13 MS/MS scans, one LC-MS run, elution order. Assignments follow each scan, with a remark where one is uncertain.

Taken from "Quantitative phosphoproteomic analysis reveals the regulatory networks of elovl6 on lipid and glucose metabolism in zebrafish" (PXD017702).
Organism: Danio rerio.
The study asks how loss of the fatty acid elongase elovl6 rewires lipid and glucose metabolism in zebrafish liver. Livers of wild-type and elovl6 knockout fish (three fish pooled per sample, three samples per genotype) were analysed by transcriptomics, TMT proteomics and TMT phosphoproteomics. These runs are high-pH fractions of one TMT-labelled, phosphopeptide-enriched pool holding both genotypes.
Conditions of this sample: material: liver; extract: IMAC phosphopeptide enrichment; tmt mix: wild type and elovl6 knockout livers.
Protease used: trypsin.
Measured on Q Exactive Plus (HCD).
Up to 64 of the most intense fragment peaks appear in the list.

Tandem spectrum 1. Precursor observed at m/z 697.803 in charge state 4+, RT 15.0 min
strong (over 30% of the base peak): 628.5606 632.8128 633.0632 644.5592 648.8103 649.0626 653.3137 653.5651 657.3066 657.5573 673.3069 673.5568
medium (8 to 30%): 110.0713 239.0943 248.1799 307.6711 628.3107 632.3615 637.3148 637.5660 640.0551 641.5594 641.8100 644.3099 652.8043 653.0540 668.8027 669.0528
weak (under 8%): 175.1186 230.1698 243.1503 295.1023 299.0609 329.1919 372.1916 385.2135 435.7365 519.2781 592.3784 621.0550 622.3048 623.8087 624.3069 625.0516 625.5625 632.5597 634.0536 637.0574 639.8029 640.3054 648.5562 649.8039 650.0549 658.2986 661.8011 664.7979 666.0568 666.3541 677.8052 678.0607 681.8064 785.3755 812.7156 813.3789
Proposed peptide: [TMT6plex]-SMALHTGHQRS[Phospho]SS[Phospho]M[Oxidation]EEERPGR [doubtful]; or [TMT6plex]-SMALHTGHQRS[Phospho]S[Phospho]SM[Oxidation]EEERPGR [doubtful]; or [TMT6plex]-SMALHTGHQRSS[Phospho]S[Phospho]M[Oxidation]EEERPGR [doubtful]; or [TMT6plex]-SMALHT[Phospho]GHQRSSS[Phospho]M[Oxidation]EEERPGR [doubtful]
Assigned peaks (first sequence): 673.3069 -> prec-H3PO4^4 | 673.5568 -> prec-H3PO4^4 M+1 | 110.0713 -> imm. H | 632.3615 -> b4 | 307.6711 -> y5^2 | 519.2781 -> b3 | 372.1916 -> y6^2 | 435.7365 -> b6^2 | 243.1503 -> y4^2 | 385.2135 -> b5^2 | 175.1186 -> y1 | 230.1698 -> intact tag | 329.1919 -> y3

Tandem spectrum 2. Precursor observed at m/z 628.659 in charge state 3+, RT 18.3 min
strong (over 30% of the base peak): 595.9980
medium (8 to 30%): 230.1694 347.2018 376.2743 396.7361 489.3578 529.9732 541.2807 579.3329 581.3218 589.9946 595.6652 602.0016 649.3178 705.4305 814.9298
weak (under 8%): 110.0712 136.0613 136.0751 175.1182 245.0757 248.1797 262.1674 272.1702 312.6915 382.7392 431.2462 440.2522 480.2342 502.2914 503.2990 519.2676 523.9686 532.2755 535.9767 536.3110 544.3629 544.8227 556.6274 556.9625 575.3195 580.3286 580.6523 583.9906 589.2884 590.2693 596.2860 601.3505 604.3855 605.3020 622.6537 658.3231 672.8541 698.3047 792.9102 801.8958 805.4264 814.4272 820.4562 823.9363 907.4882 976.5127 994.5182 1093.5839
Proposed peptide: [TMT6plex]-HRTS[Phospho]VSSDTDLK[TMT6plex] [fairly confident]
Bond coverage: 10 of 11
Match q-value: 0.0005
Source protein: Na(+)/H(+) exchange regulatory cofactor NHE-RF (nherf1b, A0A8M2BLP8)
Assigned peaks: 595.9980 -> prec-H3PO4^3 | 489.3578 -> y2 | 347.2018 -> b4-H3PO4^2 | 396.7361 -> b5-H3PO4^2 | 705.4305 -> y4 | 376.2743 -> y1 | 230.1694 -> intact tag | 541.2807 -> b8-H3PO4^2 | 649.3178 -> b10-H3PO4^2 | 622.6537 -> prec-H2O^3 | 480.2342 -> b6-H2O^2 | 907.4882 -> y6 | 604.3855 -> y3 | 994.5182 -> y7 | 1093.5839 -> y8 | 110.0712 -> imm. H | 312.6915 -> b3^2 | 820.4562 -> y5 | 698.3047 -> b10^2 | 976.5127 -> y7-H2O | 590.2693 -> b8^2 | 440.2522 -> b6-H3PO4^2 | 262.1674 -> b2^2

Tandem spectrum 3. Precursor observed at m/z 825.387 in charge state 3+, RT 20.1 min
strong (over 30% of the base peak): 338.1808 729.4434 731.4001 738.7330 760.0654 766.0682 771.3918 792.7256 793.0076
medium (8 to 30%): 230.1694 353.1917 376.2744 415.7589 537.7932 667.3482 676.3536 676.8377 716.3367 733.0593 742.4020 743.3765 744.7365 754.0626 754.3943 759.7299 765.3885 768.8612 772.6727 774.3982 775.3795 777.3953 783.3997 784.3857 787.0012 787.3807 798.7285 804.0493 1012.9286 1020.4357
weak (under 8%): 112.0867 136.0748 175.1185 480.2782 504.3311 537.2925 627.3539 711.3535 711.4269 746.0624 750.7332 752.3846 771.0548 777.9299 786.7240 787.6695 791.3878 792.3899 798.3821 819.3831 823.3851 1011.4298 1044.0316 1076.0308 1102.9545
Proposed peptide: [TMT6plex]-ERFS[Phospho]PPRHDM[Oxidation]S[Phospho]PQQK[TMT6plex] [fairly confident]
Bond coverage: 5 of 14
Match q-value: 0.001
Source protein: Serrate RNA effector molecule homolog (srrt, Q66I22)
Assigned peaks: 792.7256 -> prec-H3PO4^3 | 731.4001 -> b4-H3PO4 | 729.4434 -> y4 | 774.3982 -> y11-H3PO4^2 | 230.1694 -> intact tag | 667.3482 -> b9-H3PO4^2 | 804.0493 -> prec-CH4SO^3 | 716.3367 -> b9^2 | 376.2744 -> y1 | 112.0867 -> imm. R-NH3 | 504.3311 -> y2 | 791.3878 -> y11-CH4SO^2 | 711.4269 -> y4-H2O | 823.3851 -> y11^2 | 819.3831 -> prec-H2O^3

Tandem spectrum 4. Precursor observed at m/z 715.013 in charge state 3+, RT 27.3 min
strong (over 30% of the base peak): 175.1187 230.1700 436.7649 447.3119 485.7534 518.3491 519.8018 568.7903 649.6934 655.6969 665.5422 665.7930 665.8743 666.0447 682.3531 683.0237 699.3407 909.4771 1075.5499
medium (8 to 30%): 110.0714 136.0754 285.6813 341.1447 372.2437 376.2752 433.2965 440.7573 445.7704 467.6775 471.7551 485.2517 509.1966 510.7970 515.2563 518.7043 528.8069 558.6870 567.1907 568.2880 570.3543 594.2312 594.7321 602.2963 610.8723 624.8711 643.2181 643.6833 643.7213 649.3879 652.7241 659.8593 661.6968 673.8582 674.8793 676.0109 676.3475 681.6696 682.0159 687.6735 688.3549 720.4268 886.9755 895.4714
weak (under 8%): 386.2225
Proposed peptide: [TMT6plex]-S[Phospho]SK[TMT6plex]EPS[Phospho]PIPSPGADR [tentative]; or [TMT6plex]-SS[Phospho]K[TMT6plex]EPS[Phospho]PIPSPGADR [tentative]
Source protein: Spectrin beta chain (sptbn1, A0AB13A3L2)
Assigned peaks (first sequence): 682.3531 -> prec-H3PO4^3 | 909.4771 -> y9 | 568.7903 -> b6-H3PO4^2 | 699.3407 -> y7 | 485.7534 -> b4^2 | 175.1187 -> y1 | 230.1700 -> intact tag | 1075.5499 -> y11-H3PO4 | 436.7649 -> b4-H3PO4^2 | 673.8582 -> b8-H3PO4^2 | 515.2563 -> y5 | 372.2437 -> b3-H3PO4^2 | 341.1447 -> internal PGAD | 386.2225 -> b2-H3PO4

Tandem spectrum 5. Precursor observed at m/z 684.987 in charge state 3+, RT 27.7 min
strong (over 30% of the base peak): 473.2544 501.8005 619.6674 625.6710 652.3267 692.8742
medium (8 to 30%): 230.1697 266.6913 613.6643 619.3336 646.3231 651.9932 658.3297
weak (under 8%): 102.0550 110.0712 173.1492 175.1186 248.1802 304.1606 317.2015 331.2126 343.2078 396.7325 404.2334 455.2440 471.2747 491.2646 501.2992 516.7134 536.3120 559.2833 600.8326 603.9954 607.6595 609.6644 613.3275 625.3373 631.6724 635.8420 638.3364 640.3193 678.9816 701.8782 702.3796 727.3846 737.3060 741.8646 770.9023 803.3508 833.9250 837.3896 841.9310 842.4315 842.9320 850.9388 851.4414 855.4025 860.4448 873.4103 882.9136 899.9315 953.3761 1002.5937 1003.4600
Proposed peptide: [TMT6plex]-SSS[Phospho]PSES[Phospho]PLMEK[TMT6plex]R [confident]
Bond coverage: 8 of 12
Source protein: Sodium-dependent phosphate transporter 1-B (slc20a1b, Q6PFM1)
Assigned peaks: 652.3267 -> prec-H3PO4^3 | 501.8005 -> y6^2 | 692.8742 -> y10-H3PO4^2 | 473.2544 -> b3-H3PO4 | 266.6913 -> y2^2 | 230.1697 -> intact tag | 175.1186 -> y1 | 536.3120 -> y7-H3PO4^2 | 953.3761 -> b7-H3PO4 | 741.8646 -> y10^2 | 331.2126 -> y3^2 | 317.2015 -> b1 | 396.7325 -> y4^2 | 678.9816 -> prec-H2O^3 | 600.8326 -> y8-H3PO4^2 | 404.2334 -> b2 | 102.0550 -> imm. E | 737.3060 -> b5-H2O | 1002.5937 -> y6

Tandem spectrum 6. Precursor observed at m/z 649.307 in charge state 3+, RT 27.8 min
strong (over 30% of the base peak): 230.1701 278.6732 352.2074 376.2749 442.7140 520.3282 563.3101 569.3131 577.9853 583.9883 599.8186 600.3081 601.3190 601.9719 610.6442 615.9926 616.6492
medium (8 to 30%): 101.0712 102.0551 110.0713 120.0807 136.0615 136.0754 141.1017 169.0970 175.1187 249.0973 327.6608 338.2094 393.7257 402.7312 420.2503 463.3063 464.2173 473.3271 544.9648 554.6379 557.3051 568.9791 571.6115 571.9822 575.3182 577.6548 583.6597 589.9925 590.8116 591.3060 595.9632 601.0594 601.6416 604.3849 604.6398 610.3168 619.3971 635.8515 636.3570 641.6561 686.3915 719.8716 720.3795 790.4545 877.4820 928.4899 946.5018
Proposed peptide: [TMT6plex]-RTS[Phospho]FTS[Phospho]SGEK[TMT6plex]EV [tentative]; or [TMT6plex]-RTS[Phospho]FT[Phospho]SSGEK[TMT6plex]EV [doubtful]; or [TMT6plex]-RTS[Phospho]FTSS[Phospho]GEK[TMT6plex]EV [doubtful]; or [TMT6plex]-RT[Phospho]SFTS[Phospho]SGEK[TMT6plex]EV [doubtful]
Source protein: Actin-associated protein FAM107A (si:ch211-236d3.4, A0A8M3AXE0)
Assigned peaks (first sequence): 442.7140 -> b5-H2O^2 | 278.6732 -> b3-H3PO4^2 | 230.1701 -> intact tag | 352.2074 -> b4-H3PO4^2 | 616.6492 -> prec-H3PO4^3 | 604.3849 -> y3 | 946.5018 -> y7-H3PO4 | 790.4545 -> y5 | 877.4820 -> y6 | 402.7312 -> b5-H3PO4^2 | 102.0551 -> imm. E | 120.0807 -> imm. F | 327.6608 -> b3^2

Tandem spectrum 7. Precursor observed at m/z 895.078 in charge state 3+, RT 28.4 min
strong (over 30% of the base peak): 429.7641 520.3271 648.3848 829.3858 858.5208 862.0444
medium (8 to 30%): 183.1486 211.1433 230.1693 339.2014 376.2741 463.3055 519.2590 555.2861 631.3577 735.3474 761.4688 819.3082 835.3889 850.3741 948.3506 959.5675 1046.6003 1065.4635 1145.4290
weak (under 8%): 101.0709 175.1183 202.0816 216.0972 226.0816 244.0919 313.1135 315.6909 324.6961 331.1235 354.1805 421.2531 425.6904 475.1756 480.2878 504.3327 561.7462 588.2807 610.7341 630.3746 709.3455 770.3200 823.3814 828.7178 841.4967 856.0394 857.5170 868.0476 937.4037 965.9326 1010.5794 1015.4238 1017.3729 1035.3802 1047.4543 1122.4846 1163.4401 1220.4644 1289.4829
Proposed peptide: [TMT6plex]-SSDS[Phospho]FDSQGSSNESTPIQGSK[TMT6plex] [confident]
Bond coverage: 13 of 20
Source protein: Dystonin isoform X1 (dst, A0AC58H3I4)
Assigned peaks: 858.5208 -> y6 | 520.3271 -> y3 | 648.3848 -> y4 | 429.7641 -> y6^2 | 183.1486 -> internal PI-CO | 376.2741 -> y1 | 850.3741 -> b6-H3PO4 | 948.3506 -> b6 | 230.1693 -> intact tag | 735.3474 -> b5-H3PO4 | 211.1433 -> internal PI | 463.3055 -> y2 | 1046.6003 -> y8 | 339.2014 -> internal PIQ | 631.3577 -> y4-NH3 | 519.2590 -> b3 | 959.5675 -> y7 | 1145.4290 -> b8-H2O | 761.4688 -> y5 | 1065.4635 -> b8-H3PO4 | 315.6909 -> y4-H2O^2 | 244.0919 -> internal NE | 588.2807 -> b4-H3PO4 | 1017.3729 -> b7-H2O | 331.1235 -> internal DSQ | 480.2878 -> y7^2 | 202.0816 -> internal SN | 1163.4401 -> b8 | 1289.4829 -> b10-H2O | 101.0709 -> imm. Q | 1220.4644 -> b9 | 216.0972 -> internal SQ | 630.3746 -> y4-H2O | 313.1135 -> internal DSQ-H2O | 1122.4846 -> b9-H3PO4 | 937.4037 -> b7-H3PO4 | 324.6961 -> y4^2 | 1035.3802 -> b7 | 226.0816 -> internal NE-H2O | 421.2531 -> y6-NH3^2 | 841.4967 -> y6-NH3

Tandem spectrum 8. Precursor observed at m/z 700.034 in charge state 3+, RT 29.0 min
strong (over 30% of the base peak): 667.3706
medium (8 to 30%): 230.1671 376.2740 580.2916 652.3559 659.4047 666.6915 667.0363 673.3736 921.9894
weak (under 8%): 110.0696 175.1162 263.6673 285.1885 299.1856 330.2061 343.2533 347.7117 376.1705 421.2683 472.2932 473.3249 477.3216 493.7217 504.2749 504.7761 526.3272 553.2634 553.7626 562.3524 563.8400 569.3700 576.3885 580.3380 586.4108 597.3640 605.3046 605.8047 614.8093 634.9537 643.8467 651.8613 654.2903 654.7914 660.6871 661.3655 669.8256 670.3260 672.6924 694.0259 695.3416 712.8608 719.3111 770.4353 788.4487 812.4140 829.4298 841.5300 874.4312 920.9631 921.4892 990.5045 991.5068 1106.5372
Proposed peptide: [TMT6plex]-LEEGSEERPVS[Phospho]VTK[TMT6plex] [confident]
Bond coverage: 7 of 13
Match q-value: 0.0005
Source protein: Regulatory factor X-associated protein (rfxap, E9QDE2)
Assigned peaks: 667.3706 -> prec-H3PO4^3 | 376.2740 -> y1 | 230.1671 -> intact tag | 580.2916 -> b8^2 | 841.5300 -> y6-H3PO4 | 563.8400 -> y8-H3PO4^2 | 921.4892 -> y6-H2O | 874.4312 -> b6 | 712.8608 -> b11-H3PO4^2 | 576.3885 -> y3 | 477.3216 -> y2 | 829.4298 -> y13-H3PO4^2 | 421.2683 -> y6-H3PO4^2 | 694.0259 -> prec-H2O^3 | 343.2533 -> b1 | 472.2932 -> b2

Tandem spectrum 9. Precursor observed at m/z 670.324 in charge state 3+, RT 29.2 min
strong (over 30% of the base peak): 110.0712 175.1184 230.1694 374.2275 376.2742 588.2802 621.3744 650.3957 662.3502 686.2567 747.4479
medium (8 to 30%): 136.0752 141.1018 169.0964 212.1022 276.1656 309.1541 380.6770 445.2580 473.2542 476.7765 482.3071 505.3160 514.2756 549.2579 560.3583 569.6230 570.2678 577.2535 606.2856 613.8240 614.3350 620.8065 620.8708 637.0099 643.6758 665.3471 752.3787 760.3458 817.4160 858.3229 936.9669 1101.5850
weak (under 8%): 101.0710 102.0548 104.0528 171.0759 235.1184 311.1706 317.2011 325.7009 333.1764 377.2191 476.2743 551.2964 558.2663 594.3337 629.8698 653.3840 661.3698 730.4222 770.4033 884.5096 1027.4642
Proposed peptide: [TMT6plex]-SS[Phospho]SDPPNMHPPAPPLR [tentative]; or [TMT6plex]-SSS[Phospho]DPPNMHPPAPPLR [tentative]
Source protein: Arf-GAP with SH3 domain, ANK repeat and PH domain-containing protein 2a isoform X2 (asap2a, A0AC58HNJ6)
Assigned peaks (first sequence): 747.4479 -> y7 | 110.0712 -> imm. H | 588.2802 -> b4-H3PO4 | 662.3502 -> y12^2 | 230.1694 -> intact tag | 686.2567 -> b4 | 374.2275 -> y7^2 | 650.3957 -> y6 | 175.1184 -> y1 | 577.2535 -> internal PPNMH | 212.1022 -> internal PN | 482.3071 -> y4 | 309.1541 -> internal PPN | 169.0964 -> internal PA | 141.1018 -> internal PA-CO | 473.2542 -> b3-H3PO4 | 613.8240 -> y11^2 | 325.7009 -> y6^2 | 884.5096 -> y8 | 317.2011 -> b1 | 1027.4642 -> b8-H3PO4 | 730.4222 -> y7-NH3 | 104.0528 -> imm. M | 235.1184 -> internal HP

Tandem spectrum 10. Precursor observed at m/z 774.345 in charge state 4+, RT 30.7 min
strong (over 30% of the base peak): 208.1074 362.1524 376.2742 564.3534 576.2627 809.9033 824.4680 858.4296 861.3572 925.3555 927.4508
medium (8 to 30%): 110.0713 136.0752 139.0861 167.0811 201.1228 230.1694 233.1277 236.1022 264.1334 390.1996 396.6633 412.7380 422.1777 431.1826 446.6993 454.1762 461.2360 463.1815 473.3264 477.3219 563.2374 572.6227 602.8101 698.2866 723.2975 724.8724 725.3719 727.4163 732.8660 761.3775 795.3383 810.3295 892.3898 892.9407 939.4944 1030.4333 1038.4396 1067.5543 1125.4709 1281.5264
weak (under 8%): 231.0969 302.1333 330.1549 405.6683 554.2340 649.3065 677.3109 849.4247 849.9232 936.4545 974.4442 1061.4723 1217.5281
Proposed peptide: [TMT6plex]-C[Carbamidomethyl]ADM[Oxidation]SDLSSS[Phospho]PPGPYHQDPYSTK[TMT6plex] [fairly confident]; or [TMT6plex]-C[Carbamidomethyl]ADM[Oxidation]SDLSS[Phospho]SPPGPYHQDPYSTK[TMT6plex] [doubtful]
Bond coverage: 20 of 22
Source protein: 5'-AMP-activated protein kinase subunit beta-1b isoform X1 (prkab1b, A0AC58G692)
Assigned peaks (first sequence): 925.3555 -> b6 | 824.4680 -> y5 | 858.4296 -> y13^2 | 564.3534 -> y3 | 576.2627 -> b3 | 809.9033 -> y12^2 | 861.3572 -> b6-CH4SO | 376.2742 -> y1 | 477.3219 -> y2 | 892.9407 -> y14-H3PO4^2 | 412.7380 -> y5^2 | 761.3775 -> y11^2 | 230.1694 -> intact tag | 723.2975 -> b4 | 1038.4396 -> b7 | 939.4944 -> y6 | 727.4163 -> y4 | 461.2360 -> b2 | 463.1815 -> internal M[Oxidation]SDL | 1125.4709 -> b8 | 1281.5264 -> b10-H3PO4 | 201.1228 -> internal LS | 572.6227 -> y13^3 | 1067.5543 -> y7 | 732.8660 -> y10^2 | 110.0713 -> imm. H | 390.1996 -> b1 | 602.8101 -> y8^2 | 136.0752 -> imm. Y | 810.3295 -> b5 | 1061.4723 -> b8-CH4SO | 849.9232 -> y13-NH3^2 | 649.3065 -> internal PPGPYH | 974.4442 -> b7-CH4SO | 936.4545 -> y15-H3PO4^2 | 849.4247 -> y13-H2O^2

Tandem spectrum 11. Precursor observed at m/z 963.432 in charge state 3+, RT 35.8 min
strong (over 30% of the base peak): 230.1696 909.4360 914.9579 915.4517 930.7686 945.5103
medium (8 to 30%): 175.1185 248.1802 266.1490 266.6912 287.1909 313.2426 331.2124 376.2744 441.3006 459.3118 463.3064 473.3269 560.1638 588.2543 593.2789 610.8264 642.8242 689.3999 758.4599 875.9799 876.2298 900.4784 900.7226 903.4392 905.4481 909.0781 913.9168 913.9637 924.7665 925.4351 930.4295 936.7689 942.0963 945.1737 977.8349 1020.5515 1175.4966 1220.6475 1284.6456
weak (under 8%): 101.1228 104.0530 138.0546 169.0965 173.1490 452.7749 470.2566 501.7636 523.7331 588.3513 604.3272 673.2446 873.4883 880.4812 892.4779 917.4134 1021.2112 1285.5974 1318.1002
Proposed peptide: [TMT6plex]-GPGYES[Phospho]DEEMSLPM[Oxidation]TYDEK[TMT6plex]R [fairly confident]
Bond coverage: 7 of 19
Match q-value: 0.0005
Source protein: Bromodomain-containing protein 3a isoform X1 (brd3a, A0AC58I827)
Assigned peaks: 930.7686 -> prec-H3PO4^3 | 230.1696 -> intact tag | 331.2124 -> y3^2 | 942.0963 -> prec-CH4SO^3 | 1220.6475 -> y8-CH4SO | 266.6912 -> y2^2 | 610.8264 -> y8-CH4SO^2 | 642.8242 -> y8^2 | 175.1185 -> y1 | 287.1909 -> b1 | 1284.6456 -> y8 | 1175.4966 -> b9-H3PO4 | 917.4134 -> b7-H3PO4 | 470.2566 -> y5^2 | 104.0530 -> imm. M | 604.3272 -> b4

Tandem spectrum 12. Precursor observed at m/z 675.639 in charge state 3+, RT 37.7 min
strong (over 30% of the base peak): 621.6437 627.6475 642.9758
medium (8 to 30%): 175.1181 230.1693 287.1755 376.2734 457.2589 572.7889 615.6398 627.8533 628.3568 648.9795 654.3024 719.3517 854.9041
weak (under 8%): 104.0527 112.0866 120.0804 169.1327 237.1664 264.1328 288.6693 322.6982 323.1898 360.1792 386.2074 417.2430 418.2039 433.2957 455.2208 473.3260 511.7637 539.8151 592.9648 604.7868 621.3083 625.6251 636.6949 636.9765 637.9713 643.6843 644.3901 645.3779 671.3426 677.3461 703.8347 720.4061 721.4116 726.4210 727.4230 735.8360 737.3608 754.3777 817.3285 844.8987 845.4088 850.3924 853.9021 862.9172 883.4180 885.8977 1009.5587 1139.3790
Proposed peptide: [TMT6plex]-S[Phospho]GTFDMLEM[Oxidation]DRLER [leaning]; or [TMT6plex]-SGT[Phospho]FDMLEM[Oxidation]DRLER [doubtful]
Source protein: 4'-phosphopantetheine phosphatase (pank4, A0A8M2B2I2)
Assigned peaks (first sequence): 642.9758 -> prec-H3PO4^3 | 654.3024 -> prec-CH4SO^3 | 287.1755 -> y4^2 | 175.1181 -> y1 | 719.3517 -> b5-H3PO4 | 572.7889 -> y9-CH4SO^2 | 230.1693 -> intact tag | 457.2589 -> b3-H3PO4 | 104.0527 -> imm. M | 604.7868 -> y9^2 | 120.0804 -> imm. F | 850.3924 -> b6-H3PO4 | 386.2074 -> y6-CH4SO^2 | 817.3285 -> b5 | 703.8347 -> y11-CH4SO^2 | 671.3426 -> y5-NH3 | 417.2430 -> y3 | 112.0866 -> imm. R-NH3 | 735.8360 -> y11^2 | 418.2039 -> y6^2

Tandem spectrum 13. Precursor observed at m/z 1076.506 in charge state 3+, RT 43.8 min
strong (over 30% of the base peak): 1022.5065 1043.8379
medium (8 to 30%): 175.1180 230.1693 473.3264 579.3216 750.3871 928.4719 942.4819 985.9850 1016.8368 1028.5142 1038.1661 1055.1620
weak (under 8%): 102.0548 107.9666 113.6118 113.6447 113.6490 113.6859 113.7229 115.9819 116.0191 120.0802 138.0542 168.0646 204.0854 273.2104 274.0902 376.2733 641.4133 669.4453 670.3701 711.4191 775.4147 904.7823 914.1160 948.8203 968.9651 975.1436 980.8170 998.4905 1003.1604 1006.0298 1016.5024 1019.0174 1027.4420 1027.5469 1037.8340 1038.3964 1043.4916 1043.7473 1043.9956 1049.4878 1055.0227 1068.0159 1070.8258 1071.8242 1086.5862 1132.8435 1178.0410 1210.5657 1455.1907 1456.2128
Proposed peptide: [Acetyl]-M[Oxidation]DIK[TMT6plex]AES[Phospho]DDNLEC[Carbamidomethyl]PRPAPIEVFASR [fairly confident]
Bond coverage: 10 of 24
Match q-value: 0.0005
Source protein: Acid-sensing ion channel 1B isoform X2 (asic1b, A0A8M2B8J9)
Assigned peaks: 1043.8379 -> prec-H3PO4^3 | 928.4719 -> y16^2 | 1055.1620 -> prec-CH4SO^3 | 230.1693 -> intact tag | 750.3871 -> y13^2 | 985.9850 -> y17^2 | 175.1180 -> y1 | 579.3216 -> y5 | 1086.5862 -> y10 | 975.1436 -> y23^3 | 670.3701 -> y12^2 | 1043.9956 -> y18^2 M+1 | 1178.0410 -> y21-H3PO4^2 | 120.0802 -> imm. F | 711.4191 -> b4-CH4SO | 775.4147 -> b4 | 1070.8258 -> prec-NH3^3 | 102.0548 -> imm. E | 1043.4916 -> y18^2